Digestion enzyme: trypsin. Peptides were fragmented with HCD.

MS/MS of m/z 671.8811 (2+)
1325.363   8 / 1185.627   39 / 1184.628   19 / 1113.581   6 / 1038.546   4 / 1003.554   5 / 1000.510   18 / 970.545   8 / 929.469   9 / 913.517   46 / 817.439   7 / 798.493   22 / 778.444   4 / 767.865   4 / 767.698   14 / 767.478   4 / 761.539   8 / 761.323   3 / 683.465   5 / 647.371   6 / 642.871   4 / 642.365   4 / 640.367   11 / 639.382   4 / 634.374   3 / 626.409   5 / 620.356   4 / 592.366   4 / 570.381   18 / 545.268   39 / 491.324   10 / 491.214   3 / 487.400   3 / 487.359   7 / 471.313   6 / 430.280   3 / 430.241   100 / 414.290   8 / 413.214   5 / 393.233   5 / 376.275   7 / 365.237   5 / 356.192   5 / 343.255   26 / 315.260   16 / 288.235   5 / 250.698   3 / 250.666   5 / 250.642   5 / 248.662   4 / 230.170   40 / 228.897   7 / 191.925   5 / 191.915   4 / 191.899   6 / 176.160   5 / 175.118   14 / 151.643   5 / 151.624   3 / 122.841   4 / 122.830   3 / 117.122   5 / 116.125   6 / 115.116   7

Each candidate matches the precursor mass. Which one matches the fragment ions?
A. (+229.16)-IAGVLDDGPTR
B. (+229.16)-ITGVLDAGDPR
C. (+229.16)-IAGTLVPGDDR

Answer: A ((+229.16)-IAGVLDDGPTR). Matched b and y ions per candidate: 13 for A, 3 for B and 6 for C.

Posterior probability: 99%
Explained peaks: y1 (175.118) | y4 (430.241) | y5 (545.268) | y9 (929.469) | y10 (1000.510) | b1 (343.255) | b2 (414.290) | b3 (471.313) | b4 (570.381) | b5 (683.465) | b6 (798.493) | b7 (913.517) | b8 (970.545) | y3-NH3 (356.192) | y4-NH3 (413.214) | a1 (315.260) | tag ion (230.170)